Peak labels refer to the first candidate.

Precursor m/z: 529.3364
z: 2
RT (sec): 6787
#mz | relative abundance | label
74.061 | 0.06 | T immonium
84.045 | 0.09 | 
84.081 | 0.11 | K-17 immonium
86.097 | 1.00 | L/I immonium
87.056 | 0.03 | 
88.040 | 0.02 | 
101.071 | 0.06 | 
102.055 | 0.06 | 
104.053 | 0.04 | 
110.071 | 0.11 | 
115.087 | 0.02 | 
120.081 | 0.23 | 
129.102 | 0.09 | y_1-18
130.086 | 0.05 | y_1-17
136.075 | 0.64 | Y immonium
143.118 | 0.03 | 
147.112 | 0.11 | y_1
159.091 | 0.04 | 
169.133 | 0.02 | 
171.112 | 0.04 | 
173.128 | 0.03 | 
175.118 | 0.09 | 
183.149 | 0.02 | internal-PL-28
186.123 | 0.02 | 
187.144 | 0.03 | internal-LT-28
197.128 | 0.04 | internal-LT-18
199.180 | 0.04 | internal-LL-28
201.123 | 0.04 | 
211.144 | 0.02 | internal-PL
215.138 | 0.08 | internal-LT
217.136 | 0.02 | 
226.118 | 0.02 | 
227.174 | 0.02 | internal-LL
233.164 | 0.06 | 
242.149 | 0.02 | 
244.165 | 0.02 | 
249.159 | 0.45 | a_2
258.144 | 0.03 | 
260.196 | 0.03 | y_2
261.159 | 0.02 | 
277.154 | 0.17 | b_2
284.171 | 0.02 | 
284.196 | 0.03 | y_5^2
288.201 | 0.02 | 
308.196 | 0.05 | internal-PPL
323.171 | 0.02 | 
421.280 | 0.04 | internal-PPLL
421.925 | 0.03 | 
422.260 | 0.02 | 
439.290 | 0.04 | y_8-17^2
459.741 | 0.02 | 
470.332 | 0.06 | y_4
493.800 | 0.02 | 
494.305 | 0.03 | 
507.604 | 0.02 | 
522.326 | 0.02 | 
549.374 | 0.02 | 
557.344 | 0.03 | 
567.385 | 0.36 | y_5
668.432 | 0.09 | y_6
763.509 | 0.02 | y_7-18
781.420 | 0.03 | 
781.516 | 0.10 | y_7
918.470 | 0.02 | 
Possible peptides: {"YLLTPPLLK": "confident"}
Mods: none
Elemental formula: C53H88N10O12
Theoretical neutral mass: 1056.6583 Da
Precursor mass error: -0.1 ppm
Explained intensity: 72%
Bond coverage: 6 of 8
Precursor neutral mass: 1056.658 Da
Order not shown by the fragments: Y1-L2, P6-L7

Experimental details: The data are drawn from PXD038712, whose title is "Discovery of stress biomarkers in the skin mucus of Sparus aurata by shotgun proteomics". The analysed material came from Sparus aurata. The sample: material: skin mucus; treatment: hypoxia. Cleavage enzyme: trypsin. Recorded on Q Exactive.